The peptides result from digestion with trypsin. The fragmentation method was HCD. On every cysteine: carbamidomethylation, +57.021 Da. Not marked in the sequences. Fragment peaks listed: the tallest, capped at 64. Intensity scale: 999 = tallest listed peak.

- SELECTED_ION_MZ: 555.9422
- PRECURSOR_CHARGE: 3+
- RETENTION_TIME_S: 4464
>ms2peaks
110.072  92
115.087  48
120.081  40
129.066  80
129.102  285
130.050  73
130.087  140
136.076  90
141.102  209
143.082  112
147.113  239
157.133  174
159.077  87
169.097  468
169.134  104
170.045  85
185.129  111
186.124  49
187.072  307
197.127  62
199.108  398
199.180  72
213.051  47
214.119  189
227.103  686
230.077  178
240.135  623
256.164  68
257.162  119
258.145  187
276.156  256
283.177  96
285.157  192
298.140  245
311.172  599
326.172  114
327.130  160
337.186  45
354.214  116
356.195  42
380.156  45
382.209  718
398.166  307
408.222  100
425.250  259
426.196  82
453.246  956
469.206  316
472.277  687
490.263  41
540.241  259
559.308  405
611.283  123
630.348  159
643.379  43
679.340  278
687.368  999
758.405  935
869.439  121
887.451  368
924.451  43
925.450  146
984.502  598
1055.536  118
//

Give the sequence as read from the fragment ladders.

Neutral precursor mass: 1664.805 Da, from m/z 555.9422 at charge 3+.

From the C-terminus, the y series, with water plus one proton (19.018) as its origin:
y1 147.113: +128.095 = K
y2 276.156: +129.043 = E
y4 472.277: +196.121 = perhaps P + V (order unknown)
y5 559.308: +87.031 = S
y6 630.348: +71.040 = A
y7 687.368: +57.020 = G
y8 758.405: +71.037 = A
y9 887.451: +129.046 = E
y10 984.502: +97.051 = P
y11 1055.536: +71.034 = A
The whole peptide (MH+) lies 610.28 above the last y ion, matching a gap that this step does not resolve

From a start of one proton (1.007), the b ions read from the N-terminal end:
b2 230.077: +229.070 = perhaps D + N (order unknown)
b3 327.130: +97.053 = P
b4 398.166: +71.036 = A
b5 469.206: +71.040 = A
b6 540.241: +71.035 = A
b7 611.283: +71.042 = A

From these steps alone: [gap 229.070]PAAAAAPEAGAS[gap 196.121]EK.

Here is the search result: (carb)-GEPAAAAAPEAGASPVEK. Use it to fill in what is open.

The gap of 229.070 is (carb)-GE, calculated 229.070.
The gap of 196.121 is PV, calculated 196.121.
Whole peptide: calculated 1664.801 Da, measured 1664.805.

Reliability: very strong
Ions assigned: 687.368 is y7; 453.246 is internal-PAAAAA; 758.405 is y8; 382.209 is internal-PAAAA; 472.277 is y4; 227.103 is internal-EP; 240.135 is internal-PAA; 311.172 is internal-PAAA; 984.502 is y10; 169.097 is internal-PA; 559.308 is y5; 199.108 is internal-EP-CO; 887.451 is y9; 469.206 is b5; 398.166 is b4; 129.102 is y1-H2O; 540.241 is b6; 276.156 is y2; 298.140 is internal-EPA; 147.113 is y1; 141.102 is internal-PA-CO; 285.157 is internal-AAAA; 214.119 is internal-AAA; 258.145 is y2-H2O; 230.077 is b2; 327.130 is b3; 630.348 is y6; 130.087 is y1-NH3; 611.283 is b7; 869.439 is y9-H2O; 1055.536 is y11; 326.172 is internal-PVE; 143.082 is internal-AA; 169.134 is internal-PV-CO; 159.077 is internal-AS; 426.196 is internal-PEAGA; 129.066 is internal-AG; 197.127 is internal-PV; 115.087 is internal-AA-CO; 380.156 is b4-H2O